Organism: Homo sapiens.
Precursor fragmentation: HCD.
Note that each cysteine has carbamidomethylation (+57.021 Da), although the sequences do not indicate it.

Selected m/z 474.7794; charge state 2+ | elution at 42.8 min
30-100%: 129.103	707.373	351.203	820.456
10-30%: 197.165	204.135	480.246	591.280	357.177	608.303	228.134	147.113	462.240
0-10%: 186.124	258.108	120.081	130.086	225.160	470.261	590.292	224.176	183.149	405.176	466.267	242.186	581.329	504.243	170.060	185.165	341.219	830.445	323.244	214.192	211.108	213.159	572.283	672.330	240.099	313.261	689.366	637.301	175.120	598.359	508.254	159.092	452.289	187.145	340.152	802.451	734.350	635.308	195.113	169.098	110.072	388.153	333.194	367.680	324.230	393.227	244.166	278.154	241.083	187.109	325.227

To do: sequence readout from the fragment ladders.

The 2+ precursor at m/z 474.7794 corresponds to a neutral mass of 947.544 Da.

Reading the y ions from the C-terminus, with water plus a proton (19.018) as the start:
y1 147.113: +128.095 = K
y2 204.135: +57.022 = G
y3 351.203: +147.068 = F
y4 480.246: +129.043 = E
y5 608.303: +128.057 = Q
y6 707.373: +99.070 = V
y7 820.456: +113.083 = L/I
Mass difference, last y ion to MH+: 128.10 = K

b ions read from the N-terminal end; the starting point is a proton (1.007):
b2 242.186: +241.179 = a gap, perhaps K + L/I
b? 598.359: +356.173 = an unresolved gap
b? 802.451: +204.092 = a gap, perhaps F + G
Taking water and the last b ion from MH+ leaves 128.09 = K

Sequence matched: KIVQEFGK (theoretical mass 947.544 Da). Caveat: nothing in these steps tells L from I.

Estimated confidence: 0.99
Annotation:
  120.081 imm(F)
  129.103 y1-H2O
  130.086 y1-NH3
  147.113 y1
  185.165 internal IV-CO
  186.124 y2-H2O
  187.109 y2-NH3
  204.135 y2
  213.159 internal IV
  214.192 a2
  224.176 b2-H2O
  225.160 b2-NH3
  228.134 internal VQ
  240.099 internal QE-H2O
  242.186 b2
  258.108 internal QE
  313.261 a3
  323.244 b3-H2O
  324.230 b3-NH3
  333.194 y3-H2O
  341.219 internal IVQ
  351.203 y3
  357.177 internal VQE
  405.176 internal QEF
  452.289 b4-NH3
  462.240 y4-H2O
  466.267 parent-NH3++
  470.261 internal IVQE
  480.246 y4
  504.243 internal VQEF
  581.329 b5-NH3
  590.292 y5-H2O
  591.280 y5-NH3
  598.359 b5
  608.303 y5
  689.366 y6-H2O
  707.373 y6
  802.451 b7
  820.456 y7